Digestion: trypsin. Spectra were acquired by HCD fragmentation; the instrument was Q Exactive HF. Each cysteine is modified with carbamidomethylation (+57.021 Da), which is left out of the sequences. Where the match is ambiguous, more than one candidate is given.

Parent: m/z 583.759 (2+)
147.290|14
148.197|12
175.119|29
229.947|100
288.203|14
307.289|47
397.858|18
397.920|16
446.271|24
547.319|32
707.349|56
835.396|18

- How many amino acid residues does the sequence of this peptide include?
  Residues: 10.

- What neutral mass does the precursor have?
  Neutral mass = 2 × (m/z − 1.00728) = 1165.503 Da.

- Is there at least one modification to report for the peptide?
  Modifications to report: none.

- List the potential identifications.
  - ESDQCTSAIR, probability 99%

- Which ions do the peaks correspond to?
  175.119	y1
288.203	y2
446.271	y4
547.319	y5
707.349	y6
835.396	y7

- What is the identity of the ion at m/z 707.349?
  The signal at m/z 707.349 corresponds to y6, namely the last 6 residues (CTSAIR), charge 1+.